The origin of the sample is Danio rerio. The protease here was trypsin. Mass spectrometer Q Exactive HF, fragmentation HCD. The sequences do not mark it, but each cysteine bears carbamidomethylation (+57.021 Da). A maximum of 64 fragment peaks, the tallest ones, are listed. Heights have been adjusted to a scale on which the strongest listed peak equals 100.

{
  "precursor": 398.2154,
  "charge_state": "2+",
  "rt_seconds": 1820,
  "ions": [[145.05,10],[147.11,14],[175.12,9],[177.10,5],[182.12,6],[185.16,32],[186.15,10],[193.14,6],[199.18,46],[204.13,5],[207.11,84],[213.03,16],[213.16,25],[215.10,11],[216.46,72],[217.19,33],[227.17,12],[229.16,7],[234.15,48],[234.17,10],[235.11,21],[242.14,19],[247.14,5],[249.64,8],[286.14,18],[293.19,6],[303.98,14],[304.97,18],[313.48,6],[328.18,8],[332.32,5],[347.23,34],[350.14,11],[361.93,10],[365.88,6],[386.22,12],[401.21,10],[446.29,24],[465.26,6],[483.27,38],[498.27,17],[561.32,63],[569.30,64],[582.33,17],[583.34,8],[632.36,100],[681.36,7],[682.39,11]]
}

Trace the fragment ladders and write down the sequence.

The precursor ion (m/z 398.2154, charge 2+) has a neutral mass of 794.416 Da.

Stepping through the y ions from the C-terminus, beginning from water plus a proton (19.018):
y1 147.11: +128.09 = K
y2 234.15: +87.04 = S
y3 347.23: +113.08 = L/I
y4 446.29: +99.06 = V
y5 561.32: +115.03 = D
y6 632.36: +71.04 = A
Delta mass, final y ion to intact peptide (MH+): 163.06 = Y

Reading the b ions from the N-terminus, with a proton (1.007) as the start:
b2 235.11: +234.10 = a mass that would fit A + Y, or F + S, or H + P
b3 350.14: +115.03 = D

The spectrum is assigned to YADVLSK, calculated mass 794.417 Da. Telling L from I takes more than these masses.

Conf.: 99%
Assigned peaks: [(147.11, "y1+"), (207.11, "a2+"), (234.15, "y2+"), (235.11, "b2+"), (286.14, "internal ADV"), (328.18, "internal DVL"), (347.23, "y3+"), (350.14, "b3+"), (446.29, "y4+"), (561.32, "y5+"), (632.36, "y6+")]